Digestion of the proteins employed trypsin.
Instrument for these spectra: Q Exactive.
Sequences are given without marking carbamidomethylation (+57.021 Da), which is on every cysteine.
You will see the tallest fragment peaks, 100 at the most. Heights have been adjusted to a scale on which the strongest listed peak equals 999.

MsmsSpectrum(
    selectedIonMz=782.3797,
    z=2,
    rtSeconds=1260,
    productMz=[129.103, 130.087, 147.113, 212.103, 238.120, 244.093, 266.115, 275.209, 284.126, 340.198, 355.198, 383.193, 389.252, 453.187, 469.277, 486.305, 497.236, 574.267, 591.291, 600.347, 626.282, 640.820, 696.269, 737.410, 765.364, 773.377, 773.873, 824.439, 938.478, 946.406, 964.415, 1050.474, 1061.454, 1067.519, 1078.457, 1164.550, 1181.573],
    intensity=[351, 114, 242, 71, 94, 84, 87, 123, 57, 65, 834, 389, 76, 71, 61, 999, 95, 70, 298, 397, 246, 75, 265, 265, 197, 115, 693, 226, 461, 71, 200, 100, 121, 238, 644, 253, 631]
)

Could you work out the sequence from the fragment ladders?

Precursor neutral mass is 1562.745 Da (m/z 782.3797, charge state 2+).

y-ion series, C-terminus onward, starting at 19.018 (water plus a proton):
y1 147.113: +128.095 = K
y2 275.209: +128.096 = K
y3 389.252: +114.043 = N
y4 486.305: +97.053 = P
y5 600.347: +114.042 = N
y6 737.410: +137.063 = H
y7 824.439: +87.029 = S
y8 938.478: +114.039 = N
y9 1067.519: +129.041 = E
y10 1181.573: +114.054 = N
Gap from the last y ion to MH+: 382.18 = a gap of unknown composition

Stepping through the b ions from the N-terminus, beginning from a proton (1.007):
b? 284.126: +283.119 = perhaps P + W (order unknown)
b? 383.193: +99.067 = V
b? 497.236: +114.043 = N
b? 626.282: +129.046 = E
b? 964.415: +338.133 = a gap of unknown composition
b? 1078.457: +114.042 = N

What the steps support is [gap 283.119]VNENSHNPNKK; they leave the rest open.

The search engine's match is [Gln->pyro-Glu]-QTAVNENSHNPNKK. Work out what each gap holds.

283.119 = [Gln->pyro-Glu]-QTA (calculated 283.117)
Total: 1562.744 Da calculated, 1562.745 Da from the precursor.

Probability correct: 0.99
Fragment assignments: 147.113 y1 +K, 275.209 y2 +K, 389.252 y3 +N, 486.305 y4 +P, 600.347 y5 +N, 737.410 y6 +H, 824.439 y7 +S, 938.478 y8 +N, 1067.519 y9 +E, 1181.573 y10 +N, 591.291 y10++, 640.820 y11++ +V, 284.126 b3 +[Gln->pyro-Glu]-QTA, 383.193 b4 +V, 497.236 b5 +N, 626.282 b6 +E, 964.415 b9 +NSH, 1078.457 b10 +N, 129.103 y1-H2O, 130.087 y1-NH3, 469.277 y4-NH3, 1164.550 y10-NH3, 266.115 b3-H2O, 946.406 b9-H2O, 355.198 a4, 773.377 prec-H2O++, 773.873 prec-NH3++, 212.103 int. NP, 244.093 int. NE, 340.198 int. PNK, 453.187 int. NSHN